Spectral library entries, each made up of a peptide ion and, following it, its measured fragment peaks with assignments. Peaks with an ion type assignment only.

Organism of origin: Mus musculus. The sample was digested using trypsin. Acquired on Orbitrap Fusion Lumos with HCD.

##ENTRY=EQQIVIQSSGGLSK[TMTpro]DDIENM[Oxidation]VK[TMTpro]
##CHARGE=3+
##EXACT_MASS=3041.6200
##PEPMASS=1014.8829
    101.071 = 16% = Q immonium
    185.165 = 5% = int IV-CO
    213.159 = 6% = int IV
    214.155 = 13% = int QI-CO
    240.098 = 59% = b2-H2O
    242.150 = 16% = int QI
    257.124 = 17% = int QQ
    258.108 = 29% = b2
    305.215 = 11% = whole tag
    341.217 = 11% = int QIV
    368.156 = 100% = b3-H2O
    369.138 = 6% = b3-NH3
    370.211 = 4% = int QQI
    386.167 = 46% = b3
    451.320 = 47% = y1
    481.241 = 31% = b4-H2O
    499.252 = 21% = b4
    550.388 = 15% = y2
    580.309 = 13% = b5-H2O
    598.321 = 12% = b5
    633.425 = 7% = y3-CH4SO
    697.427 = 4% = y3
    747.470 = 10% = y4-CH4SO
    750.396 = 6% = int SK[TMTpro]DD
    811.471 = 6% = y4
    869.996 = 7% = y10-CH4SO++
    876.514 = 7% = y5-CH4SO
    901.996 = 5% = y10++
    940.513 = 6% = y5
    1053.584 = 4% = y6
    1070.591 = 10% = y15-CH4SO++
    1102.589 = 7% = y15++
    1104.617 = 4% = y7-CH4SO
    1151.589 = 7% = y7-NH3
    1219.648 = 4% = y8-CH4SO
    1223.157 = 4% = y17++
    1223.660 = 9% = y17++ 13C
END
How sure: 0.99

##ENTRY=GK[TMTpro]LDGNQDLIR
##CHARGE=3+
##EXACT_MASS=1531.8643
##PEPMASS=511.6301
    101.071 = 7% = Q immonium
    158.093 = 12% = y1-NH3
    175.119 = 100% = y1
    201.124 = 7% = int LD-CO
    229.119 = 13% = int LD
    244.093 = 8% = int QD
    271.177 = 17% = y2-NH3
    288.203 = 19% = y2
    293.207 = 44% = b3-H2O++
    302.212 = 21% = b3++
    305.215 = 15% = whole tag
    313.685 = 7% = y5-H2O++
    357.178 = 6% = int QDL
    359.725 = 18% = b4++
    384.261 = 6% = y3-NH3
    388.236 = 10% = b5++
    401.288 = 89% = y3
    415.159 = 6% = int DGNQ
    436.744 = 6% = b6-NH3++
    445.258 = 7% = b6++
    490.332 = 69% = b2
    499.288 = 6% = y4-NH3
    505.957 = 7% = precursor-NH3+++
    516.315 = 58% = y4
    558.293 = 6% = b8-NH3++
    566.801 = 12% = b8++
    575.422 = 7% = a3
    585.406 = 7% = b3-H2O
    603.417 = 22% = b3
    626.362 = 9% = y5-H2O
    627.348 = 31% = y5-NH3
    644.374 = 53% = y5
    718.445 = 14% = b4
    741.390 = 7% = y6-NH3
    758.417 = 19% = y6
    798.413 = 14% = y7-NH3
    815.439 = 89% = y7
    913.443 = 14% = y8-NH3
    930.467 = 68% = y8
    1043.551 = 24% = y9
END
How sure: 0.99

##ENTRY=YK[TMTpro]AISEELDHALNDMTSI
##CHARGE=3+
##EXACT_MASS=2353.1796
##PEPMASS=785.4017
    104.053 = 11% = M immonium
    110.071 = 28% = H immonium
    136.076 = 14% = Y immonium
    161.092 = 11% = int TS-CO
    171.077 = 14% = int TS-H2O
    189.087 = 19% = int TS
    201.123 = 10% = y2-H2O
    209.104 = 7% = int HA
    217.082 = 5% = int SE
    219.134 = 53% = y2
    230.077 = 6% = int ND
    305.215 = 14% = whole tag
    320.183 = 6% = y3
    324.130 = 6% = int DHA
    334.209 = 8% = b3++
    596.374 = 41% = b2
    667.411 = 61% = b3
    677.364 = 7% = b9++
    745.895 = 53% = b10++
    772.404 = 6% = b11-H2O++
    780.495 = 18% = b4
    781.414 = 65% = b11++
    837.956 = 20% = b12++
    894.977 = 13% = b13++
    943.484 = 7% = b14-H2O++
    943.977 = 9% = b14-NH3++
    952.491 = 100% = b14++
    996.568 = 7% = b6
    1018.015 = 7% = b15++
    1059.532 = 6% = b16-H2O++
    1125.612 = 11% = b7
    1238.696 = 9% = b8
    1353.723 = 34% = b9
END
How sure: 0.99

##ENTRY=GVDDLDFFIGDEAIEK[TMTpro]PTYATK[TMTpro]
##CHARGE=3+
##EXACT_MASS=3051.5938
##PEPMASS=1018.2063
    120.081 = 29% = F immonium
    136.075 = 8% = Y immonium
    157.097 = 17% = b2
    229.118 = 8% = int DL
    231.061 = 8% = int DD
    235.108 = 12% = int YA
    263.103 = 12% = int DF
    267.150 = 9% = int FF-CO
    272.124 = 14% = b3
    295.144 = 8% = int FF
    305.215 = 45% = whole tag
    344.145 = 27% = int DDL
    369.139 = 7% = b4-H2O
    387.151 = 21% = b4
    451.320 = 45% = y1
    459.172 = 20% = int DDLD
    552.368 = 26% = y2
    562.352 = 8% = int EK[TMTpro]
    597.250 = 15% = b6-H2O
    623.404 = 18% = y3
    708.943 = 14% = y7++
    762.332 = 9% = b7
    773.458 = 18% = y8++
    786.465 = 17% = y4
    865.524 = 12% = y10++
    887.513 = 9% = y5
    984.568 = 100% = y6
    1016.066 = 20% = y13++
    1072.606 = 11% = y14++
END
How sure: 0.99